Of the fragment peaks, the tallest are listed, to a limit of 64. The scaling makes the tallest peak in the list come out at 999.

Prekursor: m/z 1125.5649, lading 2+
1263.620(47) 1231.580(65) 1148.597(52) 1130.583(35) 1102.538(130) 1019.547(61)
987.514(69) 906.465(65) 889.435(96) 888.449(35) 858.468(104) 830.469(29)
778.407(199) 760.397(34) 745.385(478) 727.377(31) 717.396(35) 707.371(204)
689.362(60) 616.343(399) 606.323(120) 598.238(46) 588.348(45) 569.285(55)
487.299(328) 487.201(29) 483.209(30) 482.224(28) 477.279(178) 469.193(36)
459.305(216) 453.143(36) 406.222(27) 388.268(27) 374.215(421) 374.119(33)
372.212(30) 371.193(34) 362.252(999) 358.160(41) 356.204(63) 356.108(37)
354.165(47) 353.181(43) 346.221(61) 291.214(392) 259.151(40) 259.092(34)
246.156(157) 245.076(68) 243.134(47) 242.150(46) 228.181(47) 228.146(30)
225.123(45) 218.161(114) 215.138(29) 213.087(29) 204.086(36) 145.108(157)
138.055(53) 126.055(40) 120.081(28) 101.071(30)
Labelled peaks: 291.214: y(1) +K[iTRAQ4plex] | 362.252: y(2) +A | 477.279: y(3) +D | 606.323: y(4) +E | 707.371: y(5) +T | 778.407: y(6) +A | 906.465: y(7) +Q | 1019.547: y(8) +L | 1148.597: y(9) +E | 1263.620: y(10) +D | 246.156: b(1) +[iTRAQ4plex]-T | 374.215: b(2) +Q | 487.299: b(3) +L | 616.343: b(4) +E | 745.385: b(5) +E | 858.468: b(6) +L | 987.514: b(7) +E | 1102.538: b(8) +D | 1231.580: b(9) +E | 689.362: y(5)-H2O | 760.397: y(6)-H2O | 888.449: y(7)-H2O | 889.435: y(7)-NH3 | 1130.583: y(9)-H2O | 356.204: b(2)-H2O | 727.377: b(5)-H2O | 218.161: a(1) | 346.221: a(2) | 459.305: a(3) | 588.348: a(4) | 830.469: a(6) | 215.138: internal LE-CO | 225.123: internal LE-H2O | 242.150: internal QL | 243.134: internal LE | 245.076: internal ED | 259.092: internal EE | 353.181: internal QLE-H2O | 356.108: internal EDE-H2O | 358.160: internal LED | 371.193: internal QLE | 374.119: internal EDE | 487.201: internal ELED | 101.071: Q immonium | 145.108: whole tag
Suggested sequence: [iTRAQ4plex]-TQLEELEDELQATEDAK[iTRAQ4plex] 0.99
Mass error: -0.1 ppm; Explained intensity: 90%; Bond coverage: 16 of 16; Measured neutral mass: 2249.115 Da

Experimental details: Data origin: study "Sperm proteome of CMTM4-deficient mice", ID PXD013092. The sample was prepared from Mus musculus. Recorded for this sample: material: sperm; itraq mix: Cmtm4 knockout and wild type. Digested with trypsin. Instrument for these spectra: Q Exactive.